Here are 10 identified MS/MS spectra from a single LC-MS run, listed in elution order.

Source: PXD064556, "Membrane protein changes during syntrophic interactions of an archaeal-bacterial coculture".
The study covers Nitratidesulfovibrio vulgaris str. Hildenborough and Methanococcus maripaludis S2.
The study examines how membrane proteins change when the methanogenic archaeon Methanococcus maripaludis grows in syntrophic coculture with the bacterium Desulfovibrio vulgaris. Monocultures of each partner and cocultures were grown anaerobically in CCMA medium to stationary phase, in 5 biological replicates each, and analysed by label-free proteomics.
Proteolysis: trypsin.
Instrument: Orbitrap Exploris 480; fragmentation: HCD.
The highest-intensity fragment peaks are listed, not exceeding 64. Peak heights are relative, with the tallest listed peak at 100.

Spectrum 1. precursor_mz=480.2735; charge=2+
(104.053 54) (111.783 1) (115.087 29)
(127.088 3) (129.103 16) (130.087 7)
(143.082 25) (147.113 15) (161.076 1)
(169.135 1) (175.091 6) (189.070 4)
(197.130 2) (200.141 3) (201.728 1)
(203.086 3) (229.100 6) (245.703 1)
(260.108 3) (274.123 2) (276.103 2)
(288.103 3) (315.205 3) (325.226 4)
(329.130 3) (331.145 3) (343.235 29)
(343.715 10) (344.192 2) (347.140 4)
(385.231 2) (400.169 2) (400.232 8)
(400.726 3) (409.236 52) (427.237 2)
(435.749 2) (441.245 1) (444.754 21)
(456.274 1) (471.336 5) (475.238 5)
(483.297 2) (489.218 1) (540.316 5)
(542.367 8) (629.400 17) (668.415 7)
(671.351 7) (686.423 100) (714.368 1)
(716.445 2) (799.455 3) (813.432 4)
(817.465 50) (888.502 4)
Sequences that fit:
  AAMGSAKPVK (confident, 99%)
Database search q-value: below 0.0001
Taxon: Nitratidesulfovibrio vulgaris
Observed mass: 958.532 Da
Identified fragments: 686.423 [y_7] | 104.053 [immonium M] | 409.236 [y_8^2] | 817.465 [y_8] | 115.087 [a_2] | 343.235 [y_3] | 143.082 [b_2] | 444.754 [y_9^2] | 629.400 [y_6] | 129.103 [y_1-H2O] | 147.113 [y_1] | 343.715 [y_7^2] | 542.367 [y_5] | 400.232 [y_8-H2O^2] | 668.415 [y_7-H2O] | 130.087 [y_1-NH3] | 175.091 [internal-AM-CO] | 471.336 [y_4] | 888.502 [y_9] | 347.140 [internal-AMGS] | 325.226 [y_3-H2O] | 813.432 [b_9] | 189.070 [internal-MG] | 799.455 [y_8-H2O] | 331.145 [b_4] | 260.108 [internal-AMG] | 203.086 [internal-AM] | 315.205 [y_6^2] | 400.726 [y_8-NH3^2] | 200.141 [internal-AK] | 274.123 [b_3] | 400.169 [b_5-H2O] | 435.749 [y_9-H2O^2] | 276.103 [internal-MGS] | 344.192 [internal-GSAK] | 197.130 [internal-PV] | 489.218 [b_6] | 169.135 [internal-PV-CO] | 161.076 [internal-MG-CO] | 714.368 [b_8]

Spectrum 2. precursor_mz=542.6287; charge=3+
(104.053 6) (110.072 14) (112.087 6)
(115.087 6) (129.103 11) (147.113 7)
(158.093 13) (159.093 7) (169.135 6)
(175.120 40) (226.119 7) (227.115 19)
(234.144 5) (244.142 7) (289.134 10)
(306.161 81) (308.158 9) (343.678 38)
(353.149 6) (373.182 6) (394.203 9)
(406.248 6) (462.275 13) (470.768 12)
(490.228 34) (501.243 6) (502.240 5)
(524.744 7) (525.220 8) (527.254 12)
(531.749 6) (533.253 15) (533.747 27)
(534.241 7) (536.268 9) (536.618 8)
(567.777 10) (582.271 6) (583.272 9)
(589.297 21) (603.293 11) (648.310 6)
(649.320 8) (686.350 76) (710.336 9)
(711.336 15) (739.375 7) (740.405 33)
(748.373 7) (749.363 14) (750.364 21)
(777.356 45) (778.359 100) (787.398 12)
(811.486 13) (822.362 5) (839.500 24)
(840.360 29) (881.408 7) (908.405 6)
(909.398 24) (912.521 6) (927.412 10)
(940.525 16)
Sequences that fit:
  VIREQGGVTPVGEER (probable, 90%)
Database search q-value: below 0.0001
Taxon: Nitratidesulfovibrio vulgaris
Observed mass: 1624.864 Da
Identified fragments: 686.350 [y_6] | 175.120 [y_1] | 343.678 [y_6^2] | 490.228 [y_4] | 740.405 [b_7] | 589.297 [y_5] | 940.525 [b_9] | 158.093 [y_1-NH3] | 787.398 [y_7] | 470.768 [b_9^2] | 394.203 [y_7^2] | 112.087 [immonium R-NH3]

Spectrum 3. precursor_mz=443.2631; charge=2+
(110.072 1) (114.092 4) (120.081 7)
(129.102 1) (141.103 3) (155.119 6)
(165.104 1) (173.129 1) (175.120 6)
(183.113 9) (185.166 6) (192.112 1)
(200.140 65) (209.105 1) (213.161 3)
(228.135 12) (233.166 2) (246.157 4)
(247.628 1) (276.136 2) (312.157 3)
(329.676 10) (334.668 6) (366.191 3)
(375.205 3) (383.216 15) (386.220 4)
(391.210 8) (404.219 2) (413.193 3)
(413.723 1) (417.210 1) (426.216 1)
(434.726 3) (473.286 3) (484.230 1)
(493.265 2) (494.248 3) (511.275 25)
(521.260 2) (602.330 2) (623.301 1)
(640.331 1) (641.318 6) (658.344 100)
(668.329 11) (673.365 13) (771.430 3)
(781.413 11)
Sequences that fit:
  LVAEGVAAR (probable, 90%)
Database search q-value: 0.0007
Taxon: Nitratidesulfovibrio vulgaris
Observed mass: 884.512 Da
Identified fragments: 673.365 [y_7] | 185.166 [a_2] | 175.120 [y_1] | 246.157 [y_2] | 473.286 [y_5] | 213.161 [b_2] | 602.330 [y_6]

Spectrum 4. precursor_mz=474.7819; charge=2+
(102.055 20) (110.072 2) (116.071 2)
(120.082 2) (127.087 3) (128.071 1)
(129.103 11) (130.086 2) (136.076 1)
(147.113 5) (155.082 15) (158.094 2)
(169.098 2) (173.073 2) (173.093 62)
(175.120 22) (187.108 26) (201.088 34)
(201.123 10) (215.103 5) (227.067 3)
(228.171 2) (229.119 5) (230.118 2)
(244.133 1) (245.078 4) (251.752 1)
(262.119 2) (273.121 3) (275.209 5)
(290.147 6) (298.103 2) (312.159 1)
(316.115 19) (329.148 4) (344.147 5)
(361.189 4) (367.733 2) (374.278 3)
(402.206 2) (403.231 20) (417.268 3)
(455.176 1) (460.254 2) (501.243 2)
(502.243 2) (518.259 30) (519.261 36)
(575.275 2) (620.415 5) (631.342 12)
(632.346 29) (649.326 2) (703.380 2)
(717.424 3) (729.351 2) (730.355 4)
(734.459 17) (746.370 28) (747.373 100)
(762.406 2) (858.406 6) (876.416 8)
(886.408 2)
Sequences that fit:
  DVNFVVKK (probable, 90%)
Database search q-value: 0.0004
Taxon: Nitratidesulfovibrio vulgaris
Observed mass: 947.549 Da
Identified fragments: 187.108 [a_2] | 734.459 [y_6] | 129.103 [y_1-H2O] | 215.103 [b_2] | 275.209 [y_2] | 147.113 [y_1] | 620.415 [y_5] | 329.148 [b_3] | 417.268 [y_7^2] | 374.278 [y_3] | 367.733 [y_6^2] | 130.086 [y_1-NH3] | 120.082 [immonium F]
Probable co-eluting peptide: AEDIDIDR [z=2] - 175.120 [y_1] | 201.088 [b_2] | 290.147 [y_2] | 316.115 [b_3] | 403.231 [y_3] | 518.259 [y_4] | 631.342 [y_5] | 746.370 [y_6]

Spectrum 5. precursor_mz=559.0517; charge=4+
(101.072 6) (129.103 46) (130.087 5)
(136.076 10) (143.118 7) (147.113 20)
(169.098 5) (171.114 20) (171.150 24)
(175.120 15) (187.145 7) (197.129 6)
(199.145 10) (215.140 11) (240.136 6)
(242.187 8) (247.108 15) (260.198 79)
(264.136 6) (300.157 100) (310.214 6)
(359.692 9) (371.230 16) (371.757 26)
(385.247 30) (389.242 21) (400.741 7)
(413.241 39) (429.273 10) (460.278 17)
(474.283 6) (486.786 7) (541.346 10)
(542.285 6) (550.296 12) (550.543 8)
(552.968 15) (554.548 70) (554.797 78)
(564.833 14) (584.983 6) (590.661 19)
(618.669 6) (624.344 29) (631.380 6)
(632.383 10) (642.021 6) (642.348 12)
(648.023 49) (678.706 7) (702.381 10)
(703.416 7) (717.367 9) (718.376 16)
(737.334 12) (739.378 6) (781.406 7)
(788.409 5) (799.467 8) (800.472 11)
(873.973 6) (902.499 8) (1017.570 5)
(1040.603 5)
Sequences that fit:
  QYATIRENEGVDDIKLGRR (confident, 99%)
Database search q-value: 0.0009
Taxon: Nitratidesulfovibrio vulgaris
Observed mass: 2232.178 Da
Identified fragments: 554.797 [precursor-NH3^4] | 554.548 [precursor-H2O^4] | 648.023 [y_17^3] | 624.344 [y_16^3] | 371.757 [y_6^2] | 590.661 [y_15^3] | 175.120 [y_1] | 552.968 [y_14^3] | 564.833 [y_10^2] | 737.334 [b_13-H2O^2] | 429.273 [y_7^2] | 702.381 [y_18^3] | 136.076 [immonium Y] | 486.786 [y_8^2] | 264.136 [a_2] | 101.072 [a_1] | 130.087 [y_3^3]

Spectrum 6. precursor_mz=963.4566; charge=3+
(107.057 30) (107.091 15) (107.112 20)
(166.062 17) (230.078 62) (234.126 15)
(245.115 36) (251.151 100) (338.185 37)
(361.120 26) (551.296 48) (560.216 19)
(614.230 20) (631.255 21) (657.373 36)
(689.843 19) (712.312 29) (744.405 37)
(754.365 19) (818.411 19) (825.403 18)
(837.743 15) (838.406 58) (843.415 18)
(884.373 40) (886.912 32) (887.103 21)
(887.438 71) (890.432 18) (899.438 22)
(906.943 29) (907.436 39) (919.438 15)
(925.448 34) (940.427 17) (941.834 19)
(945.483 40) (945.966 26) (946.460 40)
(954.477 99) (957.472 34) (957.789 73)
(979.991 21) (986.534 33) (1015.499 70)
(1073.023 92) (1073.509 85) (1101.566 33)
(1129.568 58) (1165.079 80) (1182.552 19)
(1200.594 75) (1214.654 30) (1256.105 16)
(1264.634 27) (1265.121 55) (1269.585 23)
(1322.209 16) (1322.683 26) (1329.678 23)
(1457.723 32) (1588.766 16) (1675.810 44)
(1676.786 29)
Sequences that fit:
  DNMQAAIDAWHKEHQGRPHDAAAYR (confident, 99%)
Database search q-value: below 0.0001
Taxon: Nitratidesulfovibrio vulgaris
Observed mass: 2887.348 Da
Identified fragments: 1073.023 [y_18^2] | 1165.079 [y_20^2] | 1200.594 [y_21^2] | 957.789 [precursor-NH3^3] | 1015.499 [y_17^2] | 230.078 [b_2] | 1129.568 [y_19^2] | 551.296 [y_5] | 338.185 [y_2] | 1264.634 [y_22^2] | 361.120 [b_3] | 887.103 [y_23^3] | 979.991 [y_16^2] | 631.255 [b_6] | 614.230 [b_6-NH3] | 560.216 [b_5] | 754.365 [y_13^2] | 689.843 [y_12^2] | 818.411 [y_14^2] | 843.415 [y_22^3] | 1256.105 [y_22-NH3^2]

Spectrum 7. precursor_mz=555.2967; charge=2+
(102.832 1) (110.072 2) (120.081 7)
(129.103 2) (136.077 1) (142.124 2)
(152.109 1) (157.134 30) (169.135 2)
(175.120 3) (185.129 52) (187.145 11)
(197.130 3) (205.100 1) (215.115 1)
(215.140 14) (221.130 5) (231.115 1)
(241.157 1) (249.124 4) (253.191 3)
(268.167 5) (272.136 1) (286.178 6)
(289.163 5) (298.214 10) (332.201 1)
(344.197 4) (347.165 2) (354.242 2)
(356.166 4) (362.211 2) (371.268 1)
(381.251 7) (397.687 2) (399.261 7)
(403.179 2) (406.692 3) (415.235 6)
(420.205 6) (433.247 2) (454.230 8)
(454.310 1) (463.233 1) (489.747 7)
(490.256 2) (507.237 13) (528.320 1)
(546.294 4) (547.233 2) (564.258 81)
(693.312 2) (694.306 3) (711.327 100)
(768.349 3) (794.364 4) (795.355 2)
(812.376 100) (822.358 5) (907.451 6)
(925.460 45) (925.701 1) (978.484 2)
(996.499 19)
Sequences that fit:
  LALTFGSMGGR (confident, 99%)
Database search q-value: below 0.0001
Taxon: Methanococcus maripaludis
Observed mass: 1108.579 Da
Identified fragments: 711.327 [y_7] | 812.376 [y_8] | 564.258 [y_6] | 185.129 [b_2] | 925.460 [y_9] | 157.134 [a_2] | 996.499 [y_10] | 215.140 [internal-LT] | 507.237 [y_5] | 187.145 [internal-LT-CO] | 298.214 [b_3] | 454.230 [y_9-H2O^2] | 399.261 [b_4] | 120.081 [immonium F] | 381.251 [b_4-H2O] | 489.747 [y_10-H2O^2] | 420.205 [y_4] | 286.178 [internal-ALT] | 907.451 [y_9-H2O] | 221.130 [internal-TF-CO] | 268.167 [internal-ALT-H2O] | 289.163 [y_3] | 249.124 [internal-TF] | 794.364 [y_8-H2O] | 344.197 [internal-LTF-H2O] | 356.166 [y_7^2] | 546.294 [precursor-H2O^2] | 175.120 [y_1] | 197.130 [internal-LT-H2O] | 694.306 [y_7-NH3] | 406.692 [y_8^2] | 347.165 [y_7-H2O^2] | 795.355 [y_8-NH3] | 362.211 [internal-LTF] | 978.484 [y_10-H2O] | 403.179 [y_4-NH3] | 397.687 [y_8-H2O^2] | 433.247 [internal-ALTF] | 693.312 [y_7-H2O] | 547.233 [y_6-NH3] | 528.320 [b_5-H2O] | 215.115 [y_2-NH3] | 463.233 [y_9^2] | 231.115 [internal-TF-H2O] | 371.268 [a_4] | 272.136 [y_3-NH3] | 205.100 [internal-FG]

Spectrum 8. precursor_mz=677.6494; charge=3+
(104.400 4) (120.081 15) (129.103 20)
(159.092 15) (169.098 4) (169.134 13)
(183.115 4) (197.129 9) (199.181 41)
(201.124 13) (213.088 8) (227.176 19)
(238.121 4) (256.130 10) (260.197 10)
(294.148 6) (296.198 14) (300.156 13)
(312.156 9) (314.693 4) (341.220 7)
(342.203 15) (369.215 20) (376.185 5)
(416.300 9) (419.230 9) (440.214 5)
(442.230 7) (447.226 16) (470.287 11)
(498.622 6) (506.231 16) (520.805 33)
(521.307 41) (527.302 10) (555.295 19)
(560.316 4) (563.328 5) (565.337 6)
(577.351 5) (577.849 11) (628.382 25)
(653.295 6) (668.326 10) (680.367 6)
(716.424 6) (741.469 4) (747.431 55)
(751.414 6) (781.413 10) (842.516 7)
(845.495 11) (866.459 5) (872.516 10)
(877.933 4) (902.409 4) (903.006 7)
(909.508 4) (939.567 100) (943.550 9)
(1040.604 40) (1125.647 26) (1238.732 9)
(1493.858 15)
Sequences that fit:
  SKFYFNDFTDLFPDM(ox)K (probable, 90%)
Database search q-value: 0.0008
Taxon: Nitratidesulfovibrio vulgaris
Observed mass: 2029.926 Da
Identified fragments: 129.103 [y_1-H2O] | 506.231 [y_4] | 120.081 [immonium F] | 442.230 [y_4-CH4SO] | 294.148 [y_2] | 653.295 [y_5] | 902.409 [b_7]
Probable co-eluting peptide: ILDPVPSALWPTIPDKLR [z=3] - 227.176 [b_2] | 342.203 [b_3] | 416.300 [y_3] | 628.382 [y_5] | 939.567 [y_8] | 1125.647 [y_9] | 1238.732 [y_10]

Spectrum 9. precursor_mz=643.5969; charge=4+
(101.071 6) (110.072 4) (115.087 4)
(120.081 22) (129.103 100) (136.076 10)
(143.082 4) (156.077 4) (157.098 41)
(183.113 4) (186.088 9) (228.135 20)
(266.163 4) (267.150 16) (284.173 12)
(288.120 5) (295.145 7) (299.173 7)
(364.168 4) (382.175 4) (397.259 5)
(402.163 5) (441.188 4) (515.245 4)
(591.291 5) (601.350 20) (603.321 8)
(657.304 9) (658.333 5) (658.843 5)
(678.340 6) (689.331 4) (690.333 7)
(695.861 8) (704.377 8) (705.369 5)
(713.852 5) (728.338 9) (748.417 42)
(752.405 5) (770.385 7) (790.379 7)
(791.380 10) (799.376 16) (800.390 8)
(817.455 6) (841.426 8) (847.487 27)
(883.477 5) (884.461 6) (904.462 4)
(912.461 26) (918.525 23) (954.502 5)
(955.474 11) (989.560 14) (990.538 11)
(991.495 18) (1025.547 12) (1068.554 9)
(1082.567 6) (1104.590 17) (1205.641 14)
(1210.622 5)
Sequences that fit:
  GVAAYVDHAAILGQTDAAVFGFLHK (confident, 99%)
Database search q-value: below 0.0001
Taxon: Nitratidesulfovibrio vulgaris
Observed mass: 2570.358 Da
Identified fragments: 129.103 [a_2] | 748.417 [y_6] | 157.098 [b_2] | 847.487 [y_7] | 918.525 [y_8] | 120.081 [immonium F] | 228.135 [b_3] | 601.350 [y_5] | 1104.590 [y_10] | 267.150 [y_2-NH3] | 989.560 [y_9] | 1205.641 [y_11] | 284.173 [y_2] | 955.474 [b_10] | 136.076 [immonium Y] | 1068.554 [b_11] | 186.088 [internal-GQ] | 603.321 [y_11^2] | 695.861 [y_13^2] | 299.173 [b_4] | 101.071 [immonium Q] | 402.163 [internal-GQTD] | 397.259 [y_3] | 288.120 [internal-TDA] | 658.843 [y_12-NH3^2] | 752.405 [y_14^2] | 110.072 [immonium H] | 143.082 [internal-AA] | 115.087 [internal-AA-CO] | 266.163 [y_2-H2O]

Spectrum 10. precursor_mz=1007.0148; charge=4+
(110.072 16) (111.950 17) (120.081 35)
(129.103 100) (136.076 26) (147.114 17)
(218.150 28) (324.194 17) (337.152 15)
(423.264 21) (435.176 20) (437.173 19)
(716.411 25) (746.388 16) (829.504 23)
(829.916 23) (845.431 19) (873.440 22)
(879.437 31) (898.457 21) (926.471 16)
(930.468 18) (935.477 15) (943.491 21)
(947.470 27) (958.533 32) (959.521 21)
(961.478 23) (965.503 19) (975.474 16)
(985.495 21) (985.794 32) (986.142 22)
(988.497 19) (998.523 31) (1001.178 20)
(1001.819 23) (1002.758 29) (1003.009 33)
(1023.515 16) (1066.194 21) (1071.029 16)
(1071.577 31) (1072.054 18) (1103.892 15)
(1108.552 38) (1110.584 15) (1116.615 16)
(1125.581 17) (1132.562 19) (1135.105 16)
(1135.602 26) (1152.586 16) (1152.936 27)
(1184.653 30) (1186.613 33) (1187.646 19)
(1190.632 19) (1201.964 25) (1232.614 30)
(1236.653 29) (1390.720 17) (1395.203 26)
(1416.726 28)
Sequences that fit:
  (pyro)-QLVVAHDTNFKPFEFKGEDGKYTGFDIELWQAIAK (probable, 90%)
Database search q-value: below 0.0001
Taxon: Nitratidesulfovibrio vulgaris
Observed mass: 4024.030 Da
Identified fragments: 129.103 [y_1-H2O] | 1108.552 [b_10] | 120.081 [immonium F] | 1003.009 [precursor-NH3^4+i] | 958.533 [y_8] | 1236.653 [b_11] | 1002.758 [precursor-NH3^4] | 218.150 [y_2] | 1395.203 [y_24^2] | 136.076 [immonium Y] | 1135.602 [y_20^2+i] | 716.411 [y_6] | 961.478 [b_9] | 829.504 [y_7] | 985.495 [b_26^3] | 423.264 [b_4] | 1066.194 [b_28^3] | 845.431 [b_22^3] | 930.468 [y_24^3] | 324.194 [b_3] | 147.114 [y_1] | 1390.720 [y_12] | 110.072 [immonium H] | 1135.105 [y_20^2] | 746.388 [b_7] | 1071.029 [y_19^2] | 1103.892 [b_29^3]